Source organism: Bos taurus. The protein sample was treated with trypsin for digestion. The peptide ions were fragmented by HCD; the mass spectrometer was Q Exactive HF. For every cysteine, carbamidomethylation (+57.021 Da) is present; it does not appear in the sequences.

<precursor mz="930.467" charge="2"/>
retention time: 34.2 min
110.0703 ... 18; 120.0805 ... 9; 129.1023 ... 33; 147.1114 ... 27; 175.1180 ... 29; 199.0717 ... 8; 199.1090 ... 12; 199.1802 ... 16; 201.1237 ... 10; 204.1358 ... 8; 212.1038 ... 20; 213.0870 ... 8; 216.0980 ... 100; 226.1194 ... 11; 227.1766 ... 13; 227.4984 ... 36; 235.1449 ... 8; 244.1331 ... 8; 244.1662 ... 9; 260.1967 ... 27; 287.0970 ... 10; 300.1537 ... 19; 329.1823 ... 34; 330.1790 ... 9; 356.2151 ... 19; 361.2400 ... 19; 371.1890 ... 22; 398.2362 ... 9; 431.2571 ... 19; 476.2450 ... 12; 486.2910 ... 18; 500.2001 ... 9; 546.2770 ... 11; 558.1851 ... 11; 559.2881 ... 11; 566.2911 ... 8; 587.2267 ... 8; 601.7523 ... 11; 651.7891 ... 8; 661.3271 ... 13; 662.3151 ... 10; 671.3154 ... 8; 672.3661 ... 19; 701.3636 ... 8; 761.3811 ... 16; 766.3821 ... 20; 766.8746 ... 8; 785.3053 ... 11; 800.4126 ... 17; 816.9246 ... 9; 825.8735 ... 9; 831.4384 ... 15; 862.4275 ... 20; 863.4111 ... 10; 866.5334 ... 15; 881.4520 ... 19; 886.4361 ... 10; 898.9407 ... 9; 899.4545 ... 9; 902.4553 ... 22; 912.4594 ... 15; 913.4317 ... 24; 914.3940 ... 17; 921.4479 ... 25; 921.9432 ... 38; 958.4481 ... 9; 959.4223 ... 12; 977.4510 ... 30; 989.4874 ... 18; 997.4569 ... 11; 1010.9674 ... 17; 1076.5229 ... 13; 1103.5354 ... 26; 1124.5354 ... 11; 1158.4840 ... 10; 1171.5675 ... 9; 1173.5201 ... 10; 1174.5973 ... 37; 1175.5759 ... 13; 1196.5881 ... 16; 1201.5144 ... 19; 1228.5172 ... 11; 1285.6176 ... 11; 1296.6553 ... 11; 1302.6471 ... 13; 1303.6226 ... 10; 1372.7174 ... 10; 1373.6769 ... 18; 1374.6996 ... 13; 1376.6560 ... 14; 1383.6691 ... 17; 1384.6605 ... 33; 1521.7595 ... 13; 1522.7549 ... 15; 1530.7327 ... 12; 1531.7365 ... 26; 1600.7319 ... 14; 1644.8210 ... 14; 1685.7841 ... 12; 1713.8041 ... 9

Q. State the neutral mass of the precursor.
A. 1858.919 Da, where the mass equals 2 times (m/z − 1.00728).

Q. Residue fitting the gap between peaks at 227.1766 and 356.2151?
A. Difference 129.0385, in line with glutamate (E) (residue mass 129.0426).

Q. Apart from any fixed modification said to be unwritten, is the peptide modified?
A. None.

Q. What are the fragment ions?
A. y1 +R = 175.1180; y6 = 661.3271; y8 +GI = 831.4384; y9 +A = 902.4553; y10 +S = 989.4874; y11 +N = 1103.5354; y12 +A = 1174.5973; y13 +Q = 1302.6471; y14 +A = 1373.6769; b2 +IL = 227.1766; b3 +E = 356.2151; b9 = 958.4481; b17 = 1685.7841; y13-NH3 = 1285.6176; a2 = 199.1802; prec-H2O^2+ = 921.4479; prec-NH3^2+ = 921.9432; internal SAG = 216.0980; internal SAGI = 329.1823

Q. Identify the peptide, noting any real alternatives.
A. ILEMAQANSAGINDAVSR
Certainty: 99%